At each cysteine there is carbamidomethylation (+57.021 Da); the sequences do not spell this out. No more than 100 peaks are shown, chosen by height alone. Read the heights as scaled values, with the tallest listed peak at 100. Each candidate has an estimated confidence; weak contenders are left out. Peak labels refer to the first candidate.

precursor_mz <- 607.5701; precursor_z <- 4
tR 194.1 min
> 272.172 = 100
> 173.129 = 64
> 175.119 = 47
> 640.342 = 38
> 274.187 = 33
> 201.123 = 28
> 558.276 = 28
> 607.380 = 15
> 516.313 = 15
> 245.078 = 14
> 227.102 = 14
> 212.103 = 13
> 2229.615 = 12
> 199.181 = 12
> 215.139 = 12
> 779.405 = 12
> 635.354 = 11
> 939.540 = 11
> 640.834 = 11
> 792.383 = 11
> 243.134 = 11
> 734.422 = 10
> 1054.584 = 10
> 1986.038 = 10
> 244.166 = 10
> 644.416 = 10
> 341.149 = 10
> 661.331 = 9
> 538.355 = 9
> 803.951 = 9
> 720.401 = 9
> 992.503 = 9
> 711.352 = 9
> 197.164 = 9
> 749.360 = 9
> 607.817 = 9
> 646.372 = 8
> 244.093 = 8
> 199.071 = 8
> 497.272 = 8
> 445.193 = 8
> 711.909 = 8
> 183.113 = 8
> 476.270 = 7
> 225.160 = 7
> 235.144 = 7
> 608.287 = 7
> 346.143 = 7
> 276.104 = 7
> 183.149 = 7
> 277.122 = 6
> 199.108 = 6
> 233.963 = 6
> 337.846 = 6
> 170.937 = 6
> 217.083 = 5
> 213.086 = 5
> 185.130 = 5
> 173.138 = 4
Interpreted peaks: [(175.119, "y_1 +R"), (274.187, "y_2 +V"), (516.313, "y_4 +LE"), (644.416, "y_5 +K"), (939.540, "y_8 +ASH"), (640.342, "y_11++ +PEN"), (201.123, "b_2 +SL"), (445.193, "b_4 +ED"), (558.276, "b_5 +L"), (183.113, "b_2-H2O"), (173.129, "a_2")]
Best candidate: SLEDLIFESLPENASHKLEVR isolated at M+1
Estimated confidence: 90%
Runners-up: -
Formula: C107H172N28O36 | Cleavages seen: 9 of 20 | Source protein: Arginyl-tRNA--protein transferase 1 (ATE1, O95260) | Position in protein: 253-273 | Species: Homo sapiens | Observed mass: 2426.251 Da (M+1 peak) | Order not fixed by the main ion series: S1-L2, E3-D4, I6-L10, P11-N13, A14-H16, L18-E19

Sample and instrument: The specimen is from Homo sapiens. Sample details: material: colon mucosa biopsy; clinical group: rheumatoid arthritis, gastrointestinal healthy; method: label-free LC-MS/MS, Q Exactive Plus, positive DDA. The peptides come from proteins digested with trypsin. Which fragmentation method? HCD.